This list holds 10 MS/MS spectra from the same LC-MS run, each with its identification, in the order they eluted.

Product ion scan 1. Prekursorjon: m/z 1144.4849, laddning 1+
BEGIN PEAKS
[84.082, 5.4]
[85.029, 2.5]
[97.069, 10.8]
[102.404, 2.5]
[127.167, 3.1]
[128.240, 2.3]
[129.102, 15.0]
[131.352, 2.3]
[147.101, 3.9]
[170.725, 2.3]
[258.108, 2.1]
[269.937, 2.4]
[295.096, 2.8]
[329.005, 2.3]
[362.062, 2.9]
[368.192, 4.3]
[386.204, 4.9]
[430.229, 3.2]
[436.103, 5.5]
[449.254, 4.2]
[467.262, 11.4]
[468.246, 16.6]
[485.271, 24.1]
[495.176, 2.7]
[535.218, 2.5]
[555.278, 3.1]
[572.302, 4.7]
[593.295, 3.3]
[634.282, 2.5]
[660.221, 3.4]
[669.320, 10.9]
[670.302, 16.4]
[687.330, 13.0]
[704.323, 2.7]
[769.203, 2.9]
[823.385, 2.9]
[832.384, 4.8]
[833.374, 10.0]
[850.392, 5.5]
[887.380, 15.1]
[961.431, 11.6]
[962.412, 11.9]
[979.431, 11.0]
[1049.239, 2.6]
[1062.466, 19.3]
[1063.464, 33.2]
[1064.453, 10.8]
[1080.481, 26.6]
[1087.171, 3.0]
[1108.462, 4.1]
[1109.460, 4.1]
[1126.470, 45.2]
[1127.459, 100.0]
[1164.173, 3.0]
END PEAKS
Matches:
* QEKVSDYEM[Oxidation] (confidence 99%)
Modified residues: oxidation on M9
Calculated monoisotopic mass: 1143.4754 Da
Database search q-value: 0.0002
Protein: Proliferating cell nuclear antigen (PCNA, P12004)
Taxon: Homo sapiens
Order taken from the database: Q1-E2
Explained peaks: Imm-K-17 at 84.08, b(2) at 258.11, y(2) at 295.10, b(3) at 386.20, int KVSD at 430.23, b(4)-18 at 467.26, b(4)-17 at 468.25, b(4) at 485.27, b(5)-17 at 555.28, b(5) at 572.30, y(5) at 660.22, b(6)-18 at 669.32, b(6)-17 at 670.30, b(6) at 687.33, y(7)-64 at 823.39, b(7)-18 at 832.38, b(7)-17 at 833.37, b(7) at 850.39, y(7) at 887.38, b(8)-18 at 961.43, b(8)-17 at 962.41, b(8) at 979.43, prec-64 at 1080.48, prec-18 at 1126.47, prec-17 at 1127.46

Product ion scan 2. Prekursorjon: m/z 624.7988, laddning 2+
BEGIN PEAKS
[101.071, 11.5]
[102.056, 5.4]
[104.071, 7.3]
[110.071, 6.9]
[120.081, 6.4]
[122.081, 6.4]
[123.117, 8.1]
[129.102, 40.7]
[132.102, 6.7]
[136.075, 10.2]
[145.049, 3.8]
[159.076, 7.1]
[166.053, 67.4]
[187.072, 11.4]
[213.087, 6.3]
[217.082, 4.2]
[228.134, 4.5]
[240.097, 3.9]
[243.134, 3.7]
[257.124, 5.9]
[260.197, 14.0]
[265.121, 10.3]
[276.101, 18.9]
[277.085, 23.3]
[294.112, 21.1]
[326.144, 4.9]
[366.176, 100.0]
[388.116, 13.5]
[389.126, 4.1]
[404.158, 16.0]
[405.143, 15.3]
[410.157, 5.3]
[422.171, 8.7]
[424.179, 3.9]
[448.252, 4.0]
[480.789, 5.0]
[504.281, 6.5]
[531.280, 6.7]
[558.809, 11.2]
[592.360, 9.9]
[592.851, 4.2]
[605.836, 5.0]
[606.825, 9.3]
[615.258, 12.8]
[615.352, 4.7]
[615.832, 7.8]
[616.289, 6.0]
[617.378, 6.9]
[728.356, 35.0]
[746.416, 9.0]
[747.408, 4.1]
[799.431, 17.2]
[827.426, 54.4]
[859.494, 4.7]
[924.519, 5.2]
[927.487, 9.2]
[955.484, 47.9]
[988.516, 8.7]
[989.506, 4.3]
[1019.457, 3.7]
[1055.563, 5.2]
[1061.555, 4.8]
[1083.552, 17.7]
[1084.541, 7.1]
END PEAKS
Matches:
* REEAELVQQM[Oxidation] (confidence 90%)
Modified residues: oxidation on M10
Calculated monoisotopic mass: 1247.5816 Da
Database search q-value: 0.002
Protein: Transmembrane protein 120B (TMEM120B, A0PK00)
Taxon: Homo sapiens
Order taken from the database: R1-L6
Explained peaks: Imm-Q at 101.07, Imm-E at 102.06, y(1) at 166.05, y(2)-18 at 276.10, y(2)-17 at 277.09, y(2) at 294.11, y(3)-18 at 404.16, y(3)-17 at 405.14, y(3) at 422.17, prec-17^2 at 616.29, b(6) at 728.36, a(7) at 799.43, b(7) at 827.43, a(8) at 927.49, b(8) at 955.48, b(9) at 1083.55
Another precursor seems to contribute: GESDLENSRKL/2 at m/z 624.32, with y(1) at 132.10, b(2) at 187.07, y(2) at 260.20, y(5) at 617.38, y(6) at 746.42, y(7) at 859.49, y(9) at 1061.56

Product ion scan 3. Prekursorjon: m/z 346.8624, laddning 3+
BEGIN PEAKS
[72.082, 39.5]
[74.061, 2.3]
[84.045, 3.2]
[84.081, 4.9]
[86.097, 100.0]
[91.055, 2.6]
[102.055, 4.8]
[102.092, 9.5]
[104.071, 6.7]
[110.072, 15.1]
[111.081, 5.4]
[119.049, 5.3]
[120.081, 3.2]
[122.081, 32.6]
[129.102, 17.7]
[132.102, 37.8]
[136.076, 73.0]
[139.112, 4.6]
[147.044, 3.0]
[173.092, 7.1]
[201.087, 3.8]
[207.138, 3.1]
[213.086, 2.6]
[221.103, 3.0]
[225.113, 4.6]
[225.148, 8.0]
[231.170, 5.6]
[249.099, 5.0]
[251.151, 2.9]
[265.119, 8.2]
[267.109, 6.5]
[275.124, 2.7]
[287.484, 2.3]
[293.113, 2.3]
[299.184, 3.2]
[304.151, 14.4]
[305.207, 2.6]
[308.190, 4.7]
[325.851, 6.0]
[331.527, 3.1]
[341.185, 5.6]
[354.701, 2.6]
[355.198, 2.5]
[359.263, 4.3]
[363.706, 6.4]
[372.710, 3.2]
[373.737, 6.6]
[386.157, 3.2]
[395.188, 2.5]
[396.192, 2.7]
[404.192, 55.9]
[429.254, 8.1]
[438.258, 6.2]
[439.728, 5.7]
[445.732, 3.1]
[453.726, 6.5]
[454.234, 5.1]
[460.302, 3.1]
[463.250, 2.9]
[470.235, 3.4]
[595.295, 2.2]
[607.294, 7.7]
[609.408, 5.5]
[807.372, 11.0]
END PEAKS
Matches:
* YEHHIKVL (confidence 99%)
Modified residues: none
Calculated monoisotopic mass: 1037.5658 Da
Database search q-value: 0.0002
Protein: Sterile alpha motif domain-containing protein 1 (SAMD1, Q6SPF0)
Taxon: Homo sapiens
Order taken from the database: H4-I5
Explained peaks: Imm-V at 72.08, Imm-E-18 at 84.05, Imm-K-17 at 84.08, Imm-L/I at 86.10, Imm-E at 102.06, Imm-H at 110.07, y(1) at 132.10, Imm-Y at 136.08, y(2) at 231.17, int EH-18 at 249.10, int HI at 251.15, a(2) at 265.12, int EH at 267.11, int HH at 275.12, b(2) at 293.11, y(5)^2 at 305.21, prec-17^3 at 341.19, y(3) at 359.26, y(6)^2 at 373.74, b(6)-17^2 at 396.19, y(7)-18^2 at 429.25, y(7)^2 at 438.26, b(7)-17^2 at 445.73, y(5) at 609.41

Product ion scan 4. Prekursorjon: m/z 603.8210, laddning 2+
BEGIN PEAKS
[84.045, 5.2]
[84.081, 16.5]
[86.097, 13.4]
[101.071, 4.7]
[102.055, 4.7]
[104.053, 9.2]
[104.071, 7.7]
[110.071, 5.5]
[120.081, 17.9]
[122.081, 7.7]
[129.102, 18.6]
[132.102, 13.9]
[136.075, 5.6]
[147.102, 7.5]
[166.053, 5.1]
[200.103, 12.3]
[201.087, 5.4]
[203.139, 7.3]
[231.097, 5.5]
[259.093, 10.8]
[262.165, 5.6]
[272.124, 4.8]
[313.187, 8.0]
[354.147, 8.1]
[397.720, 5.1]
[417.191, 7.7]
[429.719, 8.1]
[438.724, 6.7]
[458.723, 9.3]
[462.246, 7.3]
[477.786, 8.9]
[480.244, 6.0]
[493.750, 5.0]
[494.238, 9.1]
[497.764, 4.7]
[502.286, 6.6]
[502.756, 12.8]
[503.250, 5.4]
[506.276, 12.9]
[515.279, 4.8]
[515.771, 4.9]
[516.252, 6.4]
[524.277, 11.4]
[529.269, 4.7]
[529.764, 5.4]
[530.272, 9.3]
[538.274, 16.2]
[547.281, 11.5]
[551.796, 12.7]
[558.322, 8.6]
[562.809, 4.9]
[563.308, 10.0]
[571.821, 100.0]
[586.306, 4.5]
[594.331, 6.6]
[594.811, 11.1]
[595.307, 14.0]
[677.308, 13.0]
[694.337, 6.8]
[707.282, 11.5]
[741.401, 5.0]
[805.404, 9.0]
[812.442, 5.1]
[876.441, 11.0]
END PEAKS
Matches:
* MERIM[Oxidation]KAQAL (confidence 95%)
Modified residues: oxidation on M5
Calculated monoisotopic mass: 1205.6260 Da
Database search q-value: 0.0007
Order taken from the database: M1-R3
Explained peaks: Imm-E-18 at 84.05, Imm-K-17 at 84.08, Imm-L/I at 86.10, Imm-Q at 101.07, Imm-E at 102.06, Imm-M at 104.05, y(1) at 132.10, y(2) at 203.14, y(3)-18 at 313.19, b(3) at 417.19, b(7)-18^2 at 429.72, b(7)^2 at 438.72, b(8)-18^2 at 493.75, b(8)-17^2 at 494.24, b(8)^2 at 502.76, b(9)-18^2 at 529.27, b(9)-17^2 at 529.76, b(4) at 530.27, b(9)^2 at 538.27, prec-64^2 at 571.82, prec-18^2 at 594.81, prec-17^2 at 595.31, b(5) at 677.31, b(6) at 805.40, b(7)-64 at 812.44, b(7) at 876.44

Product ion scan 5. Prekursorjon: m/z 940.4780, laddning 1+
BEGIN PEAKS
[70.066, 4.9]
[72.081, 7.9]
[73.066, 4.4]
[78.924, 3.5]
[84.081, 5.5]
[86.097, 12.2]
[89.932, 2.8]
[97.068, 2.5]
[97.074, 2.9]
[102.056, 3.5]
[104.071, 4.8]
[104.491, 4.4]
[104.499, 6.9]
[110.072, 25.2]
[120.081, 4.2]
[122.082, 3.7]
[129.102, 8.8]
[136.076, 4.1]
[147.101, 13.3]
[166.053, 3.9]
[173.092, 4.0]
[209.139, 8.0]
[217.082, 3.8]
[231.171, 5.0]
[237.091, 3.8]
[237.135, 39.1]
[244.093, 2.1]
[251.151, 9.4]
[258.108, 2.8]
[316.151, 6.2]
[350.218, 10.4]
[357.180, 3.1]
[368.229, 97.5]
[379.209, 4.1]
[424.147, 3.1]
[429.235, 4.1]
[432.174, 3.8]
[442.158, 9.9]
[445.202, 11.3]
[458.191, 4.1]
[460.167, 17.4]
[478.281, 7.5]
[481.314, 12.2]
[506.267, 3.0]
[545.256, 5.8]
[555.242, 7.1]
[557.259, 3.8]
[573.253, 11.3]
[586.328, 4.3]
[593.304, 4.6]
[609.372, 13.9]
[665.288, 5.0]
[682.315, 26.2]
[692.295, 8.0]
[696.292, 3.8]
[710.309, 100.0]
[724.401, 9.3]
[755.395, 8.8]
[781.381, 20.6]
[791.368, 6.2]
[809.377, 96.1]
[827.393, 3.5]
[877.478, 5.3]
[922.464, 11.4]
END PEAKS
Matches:
* SEDGAIHVI (confidence 99%)
Modified residues: none
Calculated monoisotopic mass: 939.4662 Da
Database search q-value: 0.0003
Protein: SEC14-like protein 1 (SEC14L1, Q92503)
Taxon: Homo sapiens
Order taken from the database: S1-E2, G4-A5
Explained peaks: Imm-V at 72.08, Imm-L/I at 86.10, Imm-E at 102.06, Imm-H at 110.07, int HV-28 at 209.14, b(2) at 217.08, y(2) at 231.17, int HV at 237.14, int DGA at 244.09, int IH at 251.15, y(3)-18 at 350.22, int DGAI at 357.18, y(3) at 368.23, int GAIH at 379.21, a(5) at 432.17, b(5)-18 at 442.16, b(5) at 460.17, y(4) at 481.31, a(6) at 545.26, b(6)-18 at 555.24, b(6) at 573.25, y(6) at 609.37, a(7) at 682.32, b(7)-18 at 692.30, b(7) at 710.31, y(7) at 724.40, a(8) at 781.38, b(8)-18 at 791.37, b(8) at 809.38, prec-18 at 922.46

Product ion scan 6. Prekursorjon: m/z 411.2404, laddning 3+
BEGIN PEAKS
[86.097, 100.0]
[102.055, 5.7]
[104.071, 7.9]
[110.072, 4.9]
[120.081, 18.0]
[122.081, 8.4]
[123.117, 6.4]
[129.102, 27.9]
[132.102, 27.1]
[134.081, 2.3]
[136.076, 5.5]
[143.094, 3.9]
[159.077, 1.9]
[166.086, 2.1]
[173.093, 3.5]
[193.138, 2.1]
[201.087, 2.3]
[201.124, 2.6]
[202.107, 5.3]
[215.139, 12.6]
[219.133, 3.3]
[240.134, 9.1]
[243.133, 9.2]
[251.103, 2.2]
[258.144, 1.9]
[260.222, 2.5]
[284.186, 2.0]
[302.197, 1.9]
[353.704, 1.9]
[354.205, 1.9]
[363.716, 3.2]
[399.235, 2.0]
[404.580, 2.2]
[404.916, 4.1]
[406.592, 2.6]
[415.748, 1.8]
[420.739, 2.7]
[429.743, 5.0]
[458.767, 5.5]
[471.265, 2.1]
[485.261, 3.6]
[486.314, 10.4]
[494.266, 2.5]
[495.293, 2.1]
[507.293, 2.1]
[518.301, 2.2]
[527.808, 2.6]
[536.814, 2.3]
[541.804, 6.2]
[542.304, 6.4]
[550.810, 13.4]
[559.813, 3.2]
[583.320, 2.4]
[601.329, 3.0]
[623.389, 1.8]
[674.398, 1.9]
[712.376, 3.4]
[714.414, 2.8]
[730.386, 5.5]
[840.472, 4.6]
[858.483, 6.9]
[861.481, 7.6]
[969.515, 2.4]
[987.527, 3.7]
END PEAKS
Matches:
* IEKFIREPSL (confidence 99%)
Modified residues: none
Calculated monoisotopic mass: 1230.6972 Da
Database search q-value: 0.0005
Protein: Alpha-1,3/1,6-mannosyltransferase ALG2 (ALG2, Q9H553)
Taxon: Homo sapiens
Order taken from the database: R6-E7
Explained peaks: Imm-L/I at 86.10, Imm-E at 102.06, Imm-F at 120.08, y(1) at 132.10, y(2)-18 at 201.12, a(2) at 215.14, y(2) at 219.13, int EK-18 at 240.13, b(2) at 243.13, int EK at 258.14, b(3)-17 at 354.21, int IRE at 399.24, b(7)^2 at 458.77, y(8)^2 at 495.29, b(8)^2 at 507.29, b(4) at 518.30, b(9)-18^2 at 541.80, b(9)-18^2 13C at 542.30, b(9)^2 at 550.81, y(9)^2 at 559.81, y(5)-18 at 583.32, y(5) at 601.33, y(6) at 714.41, y(7) at 861.48

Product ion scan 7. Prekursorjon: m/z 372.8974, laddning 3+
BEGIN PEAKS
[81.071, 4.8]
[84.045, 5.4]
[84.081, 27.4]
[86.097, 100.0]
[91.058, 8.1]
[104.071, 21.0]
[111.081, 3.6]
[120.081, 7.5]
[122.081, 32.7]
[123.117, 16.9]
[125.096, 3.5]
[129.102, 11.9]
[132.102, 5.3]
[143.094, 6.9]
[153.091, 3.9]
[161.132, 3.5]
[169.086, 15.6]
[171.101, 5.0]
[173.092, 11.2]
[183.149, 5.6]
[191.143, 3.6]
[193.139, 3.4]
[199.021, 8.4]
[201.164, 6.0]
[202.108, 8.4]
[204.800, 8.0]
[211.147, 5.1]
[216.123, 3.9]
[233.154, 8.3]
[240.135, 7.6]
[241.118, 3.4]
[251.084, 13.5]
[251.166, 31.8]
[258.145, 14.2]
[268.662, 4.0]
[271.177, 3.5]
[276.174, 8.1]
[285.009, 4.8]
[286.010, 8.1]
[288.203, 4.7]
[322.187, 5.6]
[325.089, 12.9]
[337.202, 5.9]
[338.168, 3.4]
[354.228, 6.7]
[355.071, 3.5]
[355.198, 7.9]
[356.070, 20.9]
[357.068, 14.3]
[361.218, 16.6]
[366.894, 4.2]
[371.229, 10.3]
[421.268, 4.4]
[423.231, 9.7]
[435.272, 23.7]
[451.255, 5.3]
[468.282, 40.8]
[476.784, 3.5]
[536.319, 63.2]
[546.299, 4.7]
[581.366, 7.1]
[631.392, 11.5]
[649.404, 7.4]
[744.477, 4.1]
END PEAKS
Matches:
* KEPLLTFRL (confidence 99%)
Modified residues: none
Calculated monoisotopic mass: 1115.6703 Da
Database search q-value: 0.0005
Protein: Rac GTPase-activating protein 1 (RACGAP1, Q9H0H5)
Taxon: Homo sapiens
Order taken from the database: K1-E2
Explained peaks: Imm-E-18 at 84.05, Imm-K-17 at 84.08, Imm-L/I at 86.10, Imm-F at 120.08, y(1) at 132.10, b(2)-18 at 240.14, b(2)-17 at 241.12, b(2) at 258.15, y(4)^2 at 268.66, y(2)-17 at 271.18, y(2) at 288.20, b(3)-17 at 338.17, b(3) at 355.20, prec-18^3 at 366.89, y(7)-18^2 at 421.27, y(3) at 435.27, b(4)-17 at 451.26, b(4) at 468.28, y(4) at 536.32, b(5) at 581.37, y(5)-18 at 631.39, y(5) at 649.40, y(6)-18 at 744.48

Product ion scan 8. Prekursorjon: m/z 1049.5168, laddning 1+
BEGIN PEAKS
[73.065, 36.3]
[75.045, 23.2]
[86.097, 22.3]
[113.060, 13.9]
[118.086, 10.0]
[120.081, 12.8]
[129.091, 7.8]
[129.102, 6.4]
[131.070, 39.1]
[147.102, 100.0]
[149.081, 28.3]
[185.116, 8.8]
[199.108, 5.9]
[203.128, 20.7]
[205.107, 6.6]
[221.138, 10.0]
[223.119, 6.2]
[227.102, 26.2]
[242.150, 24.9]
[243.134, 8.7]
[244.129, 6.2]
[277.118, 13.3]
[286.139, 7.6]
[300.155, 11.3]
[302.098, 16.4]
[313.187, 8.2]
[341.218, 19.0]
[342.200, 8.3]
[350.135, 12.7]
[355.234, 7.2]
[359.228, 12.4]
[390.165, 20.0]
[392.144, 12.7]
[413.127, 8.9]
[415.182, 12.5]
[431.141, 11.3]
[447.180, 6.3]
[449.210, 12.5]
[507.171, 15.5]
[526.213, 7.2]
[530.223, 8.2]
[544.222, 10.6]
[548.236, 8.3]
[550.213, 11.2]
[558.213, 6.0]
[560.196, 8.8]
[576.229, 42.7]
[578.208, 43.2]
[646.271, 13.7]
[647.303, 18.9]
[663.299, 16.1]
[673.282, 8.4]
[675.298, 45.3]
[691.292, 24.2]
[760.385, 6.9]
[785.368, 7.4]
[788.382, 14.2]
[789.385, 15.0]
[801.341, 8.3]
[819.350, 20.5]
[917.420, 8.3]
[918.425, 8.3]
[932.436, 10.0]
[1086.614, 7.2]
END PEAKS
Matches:
* FEDDAIQLV (confidence 99%)
Modified residues: none
Calculated monoisotopic mass: 1048.5077 Da
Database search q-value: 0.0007
Protein: Origin recognition complex subunit 1 (ORC1, Q13415)
Taxon: Homo sapiens
Order taken from the database: F1-E2
Explained peaks: Imm-L/I at 86.10, y(1) at 118.09, Imm-F at 120.08, b(2) at 277.12, int DAI at 300.16, int DDA at 302.10, int AIQ at 313.19, y(3)-18 at 341.22, int IQL at 355.23, y(3) at 359.23, b(3) at 392.14, int DDAI at 415.18, int EDDA at 431.14, b(4) at 507.17, a(5) at 550.21, b(5)-18 at 560.20, b(5) at 578.21, a(6) at 663.30, b(6)-18 at 673.28, b(6) at 691.29, b(7)-18 at 801.34, b(7) at 819.35, b(8) at 932.44

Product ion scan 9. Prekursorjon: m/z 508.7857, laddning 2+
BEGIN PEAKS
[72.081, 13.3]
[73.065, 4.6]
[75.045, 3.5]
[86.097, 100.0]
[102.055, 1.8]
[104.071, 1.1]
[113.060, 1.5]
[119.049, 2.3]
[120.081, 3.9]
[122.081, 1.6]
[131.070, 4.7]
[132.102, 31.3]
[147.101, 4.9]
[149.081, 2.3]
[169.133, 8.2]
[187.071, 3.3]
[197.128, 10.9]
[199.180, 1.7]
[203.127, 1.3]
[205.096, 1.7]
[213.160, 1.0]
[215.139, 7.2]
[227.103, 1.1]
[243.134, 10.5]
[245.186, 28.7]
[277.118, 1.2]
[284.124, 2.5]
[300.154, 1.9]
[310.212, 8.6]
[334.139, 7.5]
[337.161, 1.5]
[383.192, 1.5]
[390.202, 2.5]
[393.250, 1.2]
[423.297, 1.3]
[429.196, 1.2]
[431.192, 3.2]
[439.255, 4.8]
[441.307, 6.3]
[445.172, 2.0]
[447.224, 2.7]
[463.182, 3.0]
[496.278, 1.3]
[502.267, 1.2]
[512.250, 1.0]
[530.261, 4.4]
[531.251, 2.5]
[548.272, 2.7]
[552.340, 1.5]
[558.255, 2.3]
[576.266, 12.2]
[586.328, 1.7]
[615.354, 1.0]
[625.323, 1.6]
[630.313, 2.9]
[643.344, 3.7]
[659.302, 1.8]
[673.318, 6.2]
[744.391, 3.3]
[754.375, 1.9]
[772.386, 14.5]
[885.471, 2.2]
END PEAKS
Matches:
* LEFGEPVLL (confidence 99%)
Modified residues: none
Calculated monoisotopic mass: 1015.5590 Da
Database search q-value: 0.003
Protein: Midasin (MDN1, Q9NU22)
Taxon: Homo sapiens
Order taken from the database: L1-E2
Explained peaks: Imm-V at 72.08, Imm-L/I at 86.10, Imm-E at 102.06, Imm-F at 120.08, y(1) at 132.10, int PV-28 at 169.13, int GE at 187.07, int PV at 197.13, int FG at 205.10, int VL at 213.16, a(2) at 215.14, int EP at 227.10, b(2) at 243.13, y(2) at 245.19, int EF at 277.12, int GEP at 284.12, int PVL at 310.21, int EFG at 334.14, int GEPV at 383.19, b(3) at 390.20, y(4)-18 at 423.30, int FGEP at 431.19, int EPVL at 439.26, y(4) at 441.31, b(4) at 447.22, int EFGE at 463.18, a(5) at 548.27, y(5)-18 at 552.34, b(5)-18 at 558.26, b(5) at 576.27, b(6) at 673.32, a(7) at 744.39, b(7)-18 at 754.38, b(7) at 772.39, b(8) at 885.47

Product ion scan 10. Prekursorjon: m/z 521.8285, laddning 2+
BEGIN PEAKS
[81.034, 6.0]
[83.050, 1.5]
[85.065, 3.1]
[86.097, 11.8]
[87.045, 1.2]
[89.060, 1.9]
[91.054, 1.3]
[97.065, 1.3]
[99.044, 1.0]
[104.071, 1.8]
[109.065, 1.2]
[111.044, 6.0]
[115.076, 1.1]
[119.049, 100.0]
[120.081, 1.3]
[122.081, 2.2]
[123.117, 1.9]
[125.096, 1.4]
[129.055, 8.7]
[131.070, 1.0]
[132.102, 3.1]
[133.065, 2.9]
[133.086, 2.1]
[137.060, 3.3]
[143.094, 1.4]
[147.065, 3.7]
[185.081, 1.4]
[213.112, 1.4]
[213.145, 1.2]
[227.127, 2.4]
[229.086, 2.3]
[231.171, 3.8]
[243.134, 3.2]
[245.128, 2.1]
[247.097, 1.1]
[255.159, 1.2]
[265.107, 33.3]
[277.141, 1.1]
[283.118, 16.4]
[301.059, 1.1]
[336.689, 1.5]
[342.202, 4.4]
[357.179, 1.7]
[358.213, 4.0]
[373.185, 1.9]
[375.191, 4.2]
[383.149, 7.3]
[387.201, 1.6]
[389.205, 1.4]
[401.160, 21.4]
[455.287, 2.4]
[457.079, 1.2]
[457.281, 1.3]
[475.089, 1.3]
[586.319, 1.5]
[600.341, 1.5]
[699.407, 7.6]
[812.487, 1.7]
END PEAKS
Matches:
* IEVIPFLVL (confidence 90%)
Modified residues: none
Calculated monoisotopic mass: 1041.6474 Da
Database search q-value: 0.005
Protein: NPC intracellular cholesterol transporter 1 (NPC1, O15118)
Taxon: Homo sapiens
Order taken from the database: I1-E2, P5-F6
Explained peaks: Imm-L/I at 86.10, Imm-F at 120.08, y(1) at 132.10, y(2) at 231.17, b(2) at 243.13, b(3) at 342.20, b(4) at 455.29, b(6) at 699.41, b(7) at 812.49

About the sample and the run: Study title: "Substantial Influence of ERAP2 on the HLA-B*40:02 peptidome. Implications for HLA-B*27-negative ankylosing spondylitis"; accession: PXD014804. The material is from Homo sapiens. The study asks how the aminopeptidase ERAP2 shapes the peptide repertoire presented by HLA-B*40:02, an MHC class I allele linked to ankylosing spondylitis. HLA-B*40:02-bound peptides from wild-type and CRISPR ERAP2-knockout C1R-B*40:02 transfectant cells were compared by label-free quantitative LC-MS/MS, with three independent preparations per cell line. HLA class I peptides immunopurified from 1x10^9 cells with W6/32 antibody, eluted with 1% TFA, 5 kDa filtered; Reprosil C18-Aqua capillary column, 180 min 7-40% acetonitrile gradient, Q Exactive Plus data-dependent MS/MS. Experimental condition: strain: HMy2.C1R transfected with HLA-B*40:02; material: B lymphoblastoid cells; extract: HLA class I-bound peptides (W6/32 immunoaffinity, acid elution). The workflow contained no protease digestion step. Tandem mass spectra were obtained by HCD.